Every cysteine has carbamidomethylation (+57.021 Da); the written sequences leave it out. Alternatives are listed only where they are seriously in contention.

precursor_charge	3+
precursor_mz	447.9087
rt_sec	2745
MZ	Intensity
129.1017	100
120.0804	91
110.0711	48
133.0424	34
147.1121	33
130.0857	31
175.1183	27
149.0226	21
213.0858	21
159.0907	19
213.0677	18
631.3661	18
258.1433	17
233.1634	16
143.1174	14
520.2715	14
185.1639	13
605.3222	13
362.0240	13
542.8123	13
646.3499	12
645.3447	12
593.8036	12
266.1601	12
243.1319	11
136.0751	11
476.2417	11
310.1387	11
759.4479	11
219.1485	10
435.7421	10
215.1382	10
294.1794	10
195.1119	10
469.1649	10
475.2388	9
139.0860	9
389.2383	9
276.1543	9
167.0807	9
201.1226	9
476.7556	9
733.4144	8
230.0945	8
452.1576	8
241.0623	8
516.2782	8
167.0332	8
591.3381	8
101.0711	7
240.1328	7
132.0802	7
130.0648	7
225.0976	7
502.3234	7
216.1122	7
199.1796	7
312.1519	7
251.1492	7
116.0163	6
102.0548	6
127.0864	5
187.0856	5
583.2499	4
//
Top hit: CPPDLKELLEK
Confidence: 0.99
Modifications: only the fixed ones; Elemental formula: C59H100N14O19S; Precursor mass error: +2.4 ppm; Intensity explained: 34%; Bond coverage: 8 of 10; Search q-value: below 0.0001; Organism: Phaeodactylum tricornutum
Ion assignments: 102.0548 -> Imm-E; 129.1017 -> y1-H2O; 130.0857 -> y1-NH3; 133.0424 -> a1; 147.1121 -> y1; 230.0945 -> a2; 258.1433 -> y2-H2O; 276.1543 -> y2; 310.1387 -> internal PPD; 389.2383 -> y3; 452.1576 -> b4-H2O; 502.3234 -> y4; 542.8123 -> y9 2+; 583.2499 -> b5; 591.3381 -> y10 2+; 631.3661 -> y5; 759.4479 -> y6

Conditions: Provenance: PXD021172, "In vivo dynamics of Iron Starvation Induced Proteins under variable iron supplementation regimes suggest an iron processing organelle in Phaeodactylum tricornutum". organism=Phaeodactylum tricornutum. Proteins were subjected to digestion with trypsin. The spectra were recorded on Q Exactive Plus.